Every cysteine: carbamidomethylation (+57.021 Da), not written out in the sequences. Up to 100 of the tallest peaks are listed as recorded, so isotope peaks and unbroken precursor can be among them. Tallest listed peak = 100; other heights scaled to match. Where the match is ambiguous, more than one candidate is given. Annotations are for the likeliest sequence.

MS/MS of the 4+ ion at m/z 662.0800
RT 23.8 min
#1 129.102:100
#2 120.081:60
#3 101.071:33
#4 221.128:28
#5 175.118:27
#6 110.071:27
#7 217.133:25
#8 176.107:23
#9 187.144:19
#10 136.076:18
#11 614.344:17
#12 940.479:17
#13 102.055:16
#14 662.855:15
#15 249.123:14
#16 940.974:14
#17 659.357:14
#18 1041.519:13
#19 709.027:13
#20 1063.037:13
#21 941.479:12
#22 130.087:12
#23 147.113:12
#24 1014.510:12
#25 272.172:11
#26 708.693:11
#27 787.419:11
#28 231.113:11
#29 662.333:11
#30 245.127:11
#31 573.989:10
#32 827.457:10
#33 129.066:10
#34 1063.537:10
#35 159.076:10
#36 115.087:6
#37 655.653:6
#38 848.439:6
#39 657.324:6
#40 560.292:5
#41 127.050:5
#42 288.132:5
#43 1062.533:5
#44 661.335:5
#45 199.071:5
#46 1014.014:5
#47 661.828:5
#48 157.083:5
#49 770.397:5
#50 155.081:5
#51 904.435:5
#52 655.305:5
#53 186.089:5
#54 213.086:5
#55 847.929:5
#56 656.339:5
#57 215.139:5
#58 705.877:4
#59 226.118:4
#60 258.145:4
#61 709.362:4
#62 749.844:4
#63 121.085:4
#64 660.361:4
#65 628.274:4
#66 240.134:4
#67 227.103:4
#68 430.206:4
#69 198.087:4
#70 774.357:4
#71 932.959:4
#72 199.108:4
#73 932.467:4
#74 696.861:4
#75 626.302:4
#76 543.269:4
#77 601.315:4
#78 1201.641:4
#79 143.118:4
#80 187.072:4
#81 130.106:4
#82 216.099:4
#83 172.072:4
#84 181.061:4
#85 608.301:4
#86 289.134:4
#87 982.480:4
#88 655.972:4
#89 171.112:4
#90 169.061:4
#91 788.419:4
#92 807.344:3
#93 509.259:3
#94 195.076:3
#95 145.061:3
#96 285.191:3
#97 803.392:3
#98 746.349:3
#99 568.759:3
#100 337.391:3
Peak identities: {"175.118": "y1", "272.172": "y2", "560.292": "y4", "659.357": "y5", "787.419": "y6", "1201.641": "y10", "601.315": "y10++", "847.929": "y15++", "608.301": "y16+++", "940.479": "y17++", "1014.014": "y18++", "1062.533": "y19++", "708.693": "y19+++", "249.123": "b2", "543.269": "y4-NH3", "770.397": "y6-NH3", "696.861": "y12-NH3++", "231.113": "b2-H2O", "288.132": "b3-H2O", "221.128": "a2", "657.324": "p-H2O++++", "661.828": "p++++", "430.206": "int. QPFG", "101.071": "immonium Q", "102.055": "immonium E", "110.071": "immonium H", "120.081": "immonium F", "121.085": "immonium F isotope", "660.361": "y5 isotope", "709.027": "y19+++ isotope", "709.362": "y19+++ 2nd isotope", "788.419": "y6 isotope", "940.974": "y17++ isotope", "941.479": "y17++ 2nd isotope", "1014.510": "y18++ isotope", "1063.037": "y19++ isotope", "1063.537": "y19++ 2nd isotope"}
Candidate: FTGSQPFGQGVEHATANKQVCKPR at M+1 0.80; or FTGSQ(deam)PFGQGVEHATANKQVCKPR 0.05
Either deamidation, or the instrument picked a heavier isotope.

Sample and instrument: Organism(s): Homo sapiens. Conditions of this sample: material: peripheral blood mononuclear cells; treatment: inflammatory stimulation plus dexamethasone; extract: cytoplasmic proteins. Cleavage enzyme: trypsin. Frag. method: HCD.